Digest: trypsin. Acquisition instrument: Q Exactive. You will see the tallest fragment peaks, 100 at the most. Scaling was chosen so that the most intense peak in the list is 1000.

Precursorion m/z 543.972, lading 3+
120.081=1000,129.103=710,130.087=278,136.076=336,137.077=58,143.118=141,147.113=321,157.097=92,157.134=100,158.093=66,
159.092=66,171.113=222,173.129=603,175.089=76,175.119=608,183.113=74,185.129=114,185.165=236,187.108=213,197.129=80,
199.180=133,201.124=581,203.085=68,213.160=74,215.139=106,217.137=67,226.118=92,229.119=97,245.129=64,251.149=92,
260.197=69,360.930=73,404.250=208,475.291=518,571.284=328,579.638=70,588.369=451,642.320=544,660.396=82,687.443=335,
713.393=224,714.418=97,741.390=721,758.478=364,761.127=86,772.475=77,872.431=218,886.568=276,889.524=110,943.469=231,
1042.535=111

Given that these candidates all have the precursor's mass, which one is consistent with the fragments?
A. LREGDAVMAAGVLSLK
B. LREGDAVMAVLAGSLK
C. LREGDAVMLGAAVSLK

The answer is B, LREGDAVMAVLAGSLK. Matched b and y ions per candidate: 10 for A, 14 for B and 10 for C.

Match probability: 0.99
Peak identities:
| m/z | ion |
|---|---|
| 147.11 | y1+ |
| 260.20 | y2+ |
| 404.25 | y4+ |
| 475.29 | y5+ |
| 588.37 | y6+ |
| 687.44 | y7+ |
| 758.48 | y8+ |
| 889.52 | y9+ |
| 571.28 | b5+ |
| 642.32 | b6+ |
| 741.39 | b7+ |
| 872.43 | b8+ |
| 943.47 | b9+ |
| 1042.54 | b10+ |
| 129.10 | y1-H2O+ |
| 130.09 | y1-NH3+ |
| 713.39 | a7+ |
| 143.12 | int(AV-CO) |
| 157.13 | int(LA-CO) |
| 171.11 | int(AV) |
| 173.13 | int(SL-CO) |
| 175.09 | int(MA-CO) |
| 183.11 | int(SL-H2O) |
| 185.13 | int(LA) |
| 185.17 | int(VL-CO) |
| 201.12 | int(SL) |
| 203.09 | int(MA) |
| 213.16 | int(VL) |